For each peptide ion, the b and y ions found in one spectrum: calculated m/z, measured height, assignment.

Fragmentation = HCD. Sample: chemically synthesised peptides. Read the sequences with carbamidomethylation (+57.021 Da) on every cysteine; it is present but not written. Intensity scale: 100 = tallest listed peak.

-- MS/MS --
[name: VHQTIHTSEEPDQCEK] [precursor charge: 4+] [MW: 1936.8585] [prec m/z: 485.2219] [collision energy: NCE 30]
        mz  rel. int. annotation
    581.78        100      b10++
    388.67         66       y6++
    517.26         64       b9++
    564.24         40         y4
    436.19         31         y3
    679.27         31         y5
    237.13         24         b2
    776.32         23         y6
    452.74         18       b8++
    680.28          9      y11++
    147.11          8         y1
    687.82          6      b12++
    409.22          6       b7++
    579.32          6         b5
    365.19          5         b3
    276.16          5         y2
    716.38          4         b6
    466.24          4         b4
    282.63          4       y4++
    817.43          4         b7
    358.70          2       b6++

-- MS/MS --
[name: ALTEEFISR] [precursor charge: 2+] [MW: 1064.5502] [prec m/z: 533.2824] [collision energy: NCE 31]
        mz  rel. int. annotation
    881.44        100         y7
    651.35         54         y5
    780.39         40         y6
    522.30         29         y4
    185.13         28         b2
    262.15         12         y2
    375.24         10         y3
    286.18          7         b3
    441.22          5       y7++
    175.12          4         y1
    994.52          1         y8
    497.76          1       y8++
    326.18          1       y5++
    544.26          1         b5
    415.22          1         b4
    261.66          1       y4++

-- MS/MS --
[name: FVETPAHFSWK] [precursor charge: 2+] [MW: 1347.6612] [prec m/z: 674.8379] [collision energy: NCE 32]
        mz  rel. int. annotation
    872.44        100         y7
    247.14         78         b2
   1102.53         61         y9
    973.49         34         y8
    436.72         28       y7++
    376.19         23         b3
    704.35         23         y5
    567.29         23         y4
    487.25         15       y8++
    420.22         12         y3
    147.11         12         y1
    775.39         11         y6
    333.19          8         y2
    477.23          8         b4
    551.77          8       y9++
    601.30          7      y10++
    929.45          6         b8
   1201.60          5        y10
    782.38          3         b7
    352.68          3       y5++
   1016.48          3         b9
    465.23          2       b8++
    388.20          1       y6++
    645.32          1         b6
    574.29          1         b5

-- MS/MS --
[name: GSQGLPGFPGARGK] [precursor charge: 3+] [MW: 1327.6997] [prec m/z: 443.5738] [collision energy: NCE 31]
        mz  rel. int. annotation
    585.35        100         y6
    443.75         77       y9++
    293.18         48       y6++
    488.29         20         y5
    886.49         16         y9
    789.44         16         y8
    145.06          7         b2
    366.71          7       y7++
    732.42          6         y7
    147.11          5         y1
    330.14          4         b4
    528.80          3      y11++
    395.22          2       y8++
    597.30          2         b7
    431.27          2         y4
    500.29          2      y10++
    273.12          2         b3
    592.83          1      y12++
    204.13          1         y2
    540.28          1         b6
    216.14          1       y4++

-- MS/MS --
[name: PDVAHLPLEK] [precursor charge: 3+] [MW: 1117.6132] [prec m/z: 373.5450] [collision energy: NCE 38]
        mz  rel. int. annotation
    147.11        100         y1
    312.16         87         b3
    213.09         86         b2
    486.29         85         y4
    276.16         72         y2
    383.19         51         b4
    520.25         50         b5
    389.24         48         y3
    260.63         32       b5++
    633.34         21         b6
    317.17         14       b6++
    243.65         12       y4++
    599.38          9         y5
    368.72          8       y6++

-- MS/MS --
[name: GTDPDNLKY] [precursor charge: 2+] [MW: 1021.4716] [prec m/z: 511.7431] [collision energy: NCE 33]
        mz  rel. int. annotation
    749.38        100         y6
    375.20         51       y6++
    864.41         32         y7
    182.08         28         y1
    159.08         27         b2
    310.18         26         y2
    652.33         18         y5
    537.30         13         y4
    432.71         10       y7++
    423.26          6         y3
    274.10          5         b3
    713.31          4         b7
    371.16          2         b4
    600.23          1         b6
    421.21          1       b8++